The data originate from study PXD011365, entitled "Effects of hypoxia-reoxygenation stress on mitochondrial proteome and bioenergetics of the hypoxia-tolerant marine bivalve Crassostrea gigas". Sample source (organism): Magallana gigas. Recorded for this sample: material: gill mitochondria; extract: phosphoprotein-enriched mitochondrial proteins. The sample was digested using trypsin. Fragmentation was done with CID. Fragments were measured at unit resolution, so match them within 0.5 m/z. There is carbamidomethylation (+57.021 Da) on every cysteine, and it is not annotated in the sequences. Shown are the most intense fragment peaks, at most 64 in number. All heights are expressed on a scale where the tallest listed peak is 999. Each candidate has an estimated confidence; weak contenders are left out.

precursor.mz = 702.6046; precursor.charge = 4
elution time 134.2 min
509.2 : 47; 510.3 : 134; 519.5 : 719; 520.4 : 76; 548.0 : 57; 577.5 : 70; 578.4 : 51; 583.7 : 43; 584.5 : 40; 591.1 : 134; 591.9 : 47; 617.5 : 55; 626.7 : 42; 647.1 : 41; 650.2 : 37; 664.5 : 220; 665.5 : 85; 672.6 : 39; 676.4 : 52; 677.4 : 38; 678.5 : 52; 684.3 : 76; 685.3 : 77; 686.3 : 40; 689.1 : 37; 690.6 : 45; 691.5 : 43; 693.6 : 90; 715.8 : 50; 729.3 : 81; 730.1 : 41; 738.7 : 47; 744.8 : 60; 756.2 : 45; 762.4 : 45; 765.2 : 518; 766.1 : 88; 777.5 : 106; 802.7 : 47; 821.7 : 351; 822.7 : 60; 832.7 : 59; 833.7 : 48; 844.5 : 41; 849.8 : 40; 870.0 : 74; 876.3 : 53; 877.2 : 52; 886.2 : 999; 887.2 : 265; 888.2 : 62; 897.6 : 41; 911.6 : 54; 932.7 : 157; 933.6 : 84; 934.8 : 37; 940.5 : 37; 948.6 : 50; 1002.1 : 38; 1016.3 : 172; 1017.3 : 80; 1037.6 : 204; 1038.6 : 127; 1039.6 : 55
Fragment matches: y6 = 664.5, y7 = 777.5, y9 = 1037.6, y9 2+ = 519.5, y17 2+ = 1002.1, b12 2+ = 729.3, b13 2+ = 765.2, b14 2+ = 821.7, b15 2+ = 886.2, b17 2+ = 1016.3, b10 2+ or b15 3+ = 591.1, y6 isotope = 665.5, y9 isotope = 1038.6
Leading candidate: KHTLPDLPYDYNALEPYISADIMK
Assignment confidence: 0.99
Could also be: none
Molecular formula: C129H195N29O39S | Calculated monoisotopic mass: 2806.3888 Da | Mass error: +0.2 ppm | Bond coverage: 7 of 23 | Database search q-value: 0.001 | Precursor neutral mass: 2806.389 Da